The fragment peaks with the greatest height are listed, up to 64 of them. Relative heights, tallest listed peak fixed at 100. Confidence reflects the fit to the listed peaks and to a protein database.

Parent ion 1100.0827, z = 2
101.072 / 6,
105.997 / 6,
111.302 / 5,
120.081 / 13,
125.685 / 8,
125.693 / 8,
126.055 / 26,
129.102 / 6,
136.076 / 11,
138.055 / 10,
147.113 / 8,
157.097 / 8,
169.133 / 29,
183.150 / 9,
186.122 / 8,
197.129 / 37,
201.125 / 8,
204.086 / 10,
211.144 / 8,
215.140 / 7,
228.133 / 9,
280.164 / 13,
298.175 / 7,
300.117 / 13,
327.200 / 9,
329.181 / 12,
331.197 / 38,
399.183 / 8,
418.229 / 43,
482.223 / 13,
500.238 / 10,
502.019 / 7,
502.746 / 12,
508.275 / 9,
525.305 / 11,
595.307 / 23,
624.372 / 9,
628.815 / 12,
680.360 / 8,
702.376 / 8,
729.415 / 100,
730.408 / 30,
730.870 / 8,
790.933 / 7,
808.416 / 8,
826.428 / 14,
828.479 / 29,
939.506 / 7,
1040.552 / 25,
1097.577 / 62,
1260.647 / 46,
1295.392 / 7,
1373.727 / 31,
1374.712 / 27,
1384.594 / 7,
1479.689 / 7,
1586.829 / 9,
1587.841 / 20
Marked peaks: y7 at 729.415, y11 at 1097.577, y12 at 1260.647, y4 at 418.229, y3 at 331.197, int PV at 197.129, y13 at 1373.727, int PV-28 at 169.133, y8 at 828.479, y10 at 1040.552, b6-18 at 595.307, b8 at 826.428, b5-18 at 482.223, b3 at 300.117, int PVT-18 at 280.164, int TLN at 329.181, int PVTLN at 525.305, Imm-Y at 136.076, b5 at 500.238, int LNV at 327.200, y15 at 1586.829, int LN at 228.133, int PVTLNV at 624.372, int VT at 201.125, b8-18 at 808.416, y1 at 147.113, b4 at 399.183, int PVT at 298.175, b9 at 939.506, int TL at 215.140, y1-18 at 129.102
Possible peptides: {"SDPVTLNVLYGPDVPTISPSK": "99%"}
Mods: none
Molecular formula: C99H159N23O33
Error: +1.7 ppm
Cleavages seen: 13 of 20
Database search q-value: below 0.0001
Protein match: Cell adhesion molecule CEACAM6 (CEACAM6, P40199)
Residues: 226-246
Organism: Homo sapiens
Neutral mass: 2198.151 Da
Stretches of unproven order: S1-P3, N7-V8, P12-D13, P15-I17, P19-S20

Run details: Species in the dataset: Mycobacterium tuberculosis and Homo sapiens. Experimental condition: extract: FASP tryptic digest. Enzymatic digestion was performed using trypsin. Spectra from Q Exactive, fragmentation method HCD.